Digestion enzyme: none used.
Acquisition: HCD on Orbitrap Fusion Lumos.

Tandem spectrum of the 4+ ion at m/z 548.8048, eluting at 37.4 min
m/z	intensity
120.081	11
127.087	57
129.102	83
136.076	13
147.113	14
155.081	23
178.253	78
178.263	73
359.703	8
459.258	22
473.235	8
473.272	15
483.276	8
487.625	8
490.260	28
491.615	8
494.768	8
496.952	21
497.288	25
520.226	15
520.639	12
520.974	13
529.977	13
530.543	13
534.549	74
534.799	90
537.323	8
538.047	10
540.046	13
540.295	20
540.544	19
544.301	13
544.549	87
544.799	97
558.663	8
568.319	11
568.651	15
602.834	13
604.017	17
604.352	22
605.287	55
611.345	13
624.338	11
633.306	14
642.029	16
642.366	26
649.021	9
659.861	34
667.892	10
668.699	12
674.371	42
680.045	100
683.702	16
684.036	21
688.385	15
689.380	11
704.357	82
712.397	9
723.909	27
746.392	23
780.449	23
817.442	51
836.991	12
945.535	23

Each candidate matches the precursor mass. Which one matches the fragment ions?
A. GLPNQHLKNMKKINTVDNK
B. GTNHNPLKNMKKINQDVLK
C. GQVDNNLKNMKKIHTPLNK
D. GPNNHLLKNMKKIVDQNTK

The answer is GPNNHLLKNMKKIVDQNTK, option D.

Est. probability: 99%
Ions assigned:
- 127.087: a2
- 129.102: y1-H2O
- 147.113: y1
- 155.081: b2
- 459.258: b12(3+)
- 473.235: y4-NH3
- 473.272: y8(2+)
- 490.260: y4
- 494.768: b9(2+)
- 496.952: b13(3+)
- 497.288: b13(3+) M+1
- 520.226: b5
- 520.639: y13(3+)
- 520.974: y13(3+) M+1
- 529.977: b14(3+)
- 534.549: y18(4+)
- 534.799: y18(4+) M+1
- 537.323: y9(2+)
- 544.301: p-H2O(4+)
- 544.549: p-NH3(4+)
- 544.799: p-NH3(4+) M+1
- 568.319: b15(3+)
- 568.651: b15(3+) M+1
- 602.834: y10(2+)
- 604.017: y15(3+)
- 604.352: y15(3+) M+1
- 605.287: y5
- 624.338: b11(2+)
- 633.306: b6
- 642.029: y16(3+)
- 642.366: y16(3+) M+1
- 649.021: b17(3+)
- 659.861: y11(2+)
- 680.045: y17(3+)
- 688.385: b12(2+)
- 704.357: y6
- 712.397: y18(3+)
- 723.909: y12(2+)
- 746.392: b7
- 780.449: y13(2+)
- 817.442: y7
- 836.991: y14(2+)
- 945.535: y8